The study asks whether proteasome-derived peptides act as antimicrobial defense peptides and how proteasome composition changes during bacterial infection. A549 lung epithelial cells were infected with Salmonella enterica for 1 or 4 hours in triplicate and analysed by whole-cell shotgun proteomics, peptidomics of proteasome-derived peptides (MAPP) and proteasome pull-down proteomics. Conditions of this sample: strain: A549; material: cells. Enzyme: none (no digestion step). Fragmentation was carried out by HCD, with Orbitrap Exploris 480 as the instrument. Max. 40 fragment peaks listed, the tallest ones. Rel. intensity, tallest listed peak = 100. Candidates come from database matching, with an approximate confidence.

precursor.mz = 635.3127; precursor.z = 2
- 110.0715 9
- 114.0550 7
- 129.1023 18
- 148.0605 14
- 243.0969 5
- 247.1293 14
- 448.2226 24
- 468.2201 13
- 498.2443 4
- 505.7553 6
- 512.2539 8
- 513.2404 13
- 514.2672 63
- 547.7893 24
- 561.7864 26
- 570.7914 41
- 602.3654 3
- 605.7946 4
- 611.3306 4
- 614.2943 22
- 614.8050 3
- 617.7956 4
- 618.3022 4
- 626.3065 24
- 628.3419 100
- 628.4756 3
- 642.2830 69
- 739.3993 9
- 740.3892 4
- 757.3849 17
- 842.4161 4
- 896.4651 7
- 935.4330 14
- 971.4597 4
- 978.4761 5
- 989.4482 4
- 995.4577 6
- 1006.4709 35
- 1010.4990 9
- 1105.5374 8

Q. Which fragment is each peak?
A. 148.0605 is y1; 247.1293 is y2; 628.3419 is y6; 757.3849 is y7; 514.2672 is y9++; 114.0550 is b1; 243.0969 is b2; 513.2404 is b4; 642.2830 is b5; 448.2226 is b7++; 512.2539 is b9++; 561.7864 is b10++; 896.4651 is y8-NH3; 1010.4990 is y9-NH3; 505.7553 is y9-NH3++; 935.4330 is b8-NH3; 468.2201 is b8-NH3++; 1006.4709 is b9-NH3; 1105.5374 is b10-NH3; 626.3065 is p-H2O++

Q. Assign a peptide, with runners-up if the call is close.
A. (+42.01)-AENREPRGAVE
Confidence in the match: almost certain

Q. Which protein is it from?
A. Ribonuclease P protein subunit p20 (POP7, O75817, Homo sapiens), residues 2 to 12.

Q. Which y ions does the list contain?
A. y1, y2, y6, y7 and y9.